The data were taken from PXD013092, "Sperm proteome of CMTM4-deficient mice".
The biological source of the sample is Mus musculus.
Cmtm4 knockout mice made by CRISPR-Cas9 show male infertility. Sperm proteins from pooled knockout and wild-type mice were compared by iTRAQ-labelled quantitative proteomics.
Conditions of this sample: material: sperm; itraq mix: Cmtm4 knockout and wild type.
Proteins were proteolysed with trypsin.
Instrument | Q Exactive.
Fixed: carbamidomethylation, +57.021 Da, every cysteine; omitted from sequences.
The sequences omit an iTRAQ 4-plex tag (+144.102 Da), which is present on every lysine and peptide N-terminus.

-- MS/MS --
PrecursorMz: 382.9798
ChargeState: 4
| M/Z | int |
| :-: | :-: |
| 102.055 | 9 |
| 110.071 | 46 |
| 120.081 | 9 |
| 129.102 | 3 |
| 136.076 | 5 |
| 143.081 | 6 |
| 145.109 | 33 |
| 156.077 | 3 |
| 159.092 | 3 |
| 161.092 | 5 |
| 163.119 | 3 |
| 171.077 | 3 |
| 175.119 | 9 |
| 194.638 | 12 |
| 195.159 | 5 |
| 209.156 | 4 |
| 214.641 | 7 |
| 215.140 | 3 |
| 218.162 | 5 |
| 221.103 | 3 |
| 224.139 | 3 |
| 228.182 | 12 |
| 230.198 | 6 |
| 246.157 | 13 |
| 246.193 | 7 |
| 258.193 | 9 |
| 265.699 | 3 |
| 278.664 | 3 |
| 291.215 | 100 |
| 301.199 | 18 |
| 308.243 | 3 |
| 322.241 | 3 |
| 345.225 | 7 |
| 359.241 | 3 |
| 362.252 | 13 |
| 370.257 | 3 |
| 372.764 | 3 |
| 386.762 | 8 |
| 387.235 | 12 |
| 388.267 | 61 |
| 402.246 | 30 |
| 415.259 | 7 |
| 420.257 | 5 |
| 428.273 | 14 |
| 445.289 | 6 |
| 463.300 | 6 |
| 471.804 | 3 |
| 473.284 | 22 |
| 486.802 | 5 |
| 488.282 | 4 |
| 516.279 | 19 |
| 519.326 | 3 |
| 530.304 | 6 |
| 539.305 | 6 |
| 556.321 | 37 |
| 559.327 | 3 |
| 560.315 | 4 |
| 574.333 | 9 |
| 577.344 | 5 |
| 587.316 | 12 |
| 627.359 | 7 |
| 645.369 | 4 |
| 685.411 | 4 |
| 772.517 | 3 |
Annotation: 291.215 y1 +K | 428.273 y2 +H | 214.641 y2++ | 415.259 y4++ +KE | 471.804 y5++ +L | 258.193 b1 +L | 387.235 b2 +E | 516.279 b3 +E | 587.316 b4 +A | 486.802 b6++ +LK | 539.305 y3-H2O | 627.359 y8-H2O++ | 230.198 a1 | 359.241 a2 | 488.282 a3 | 102.055 imm. E | 110.071 imm. H | 145.109 cleaved tag | 215.140 y2++ isotope
Suggested sequence: LEEALKEHK 99%
PTMs: only the fixed ones
Intensity explained: 44%
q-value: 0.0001
Source protein: Cilia- and flagella-associated protein 52 (Cfap52, Q5F201)
Species: Mus musculus
Measured neutral mass: 1527.890 Da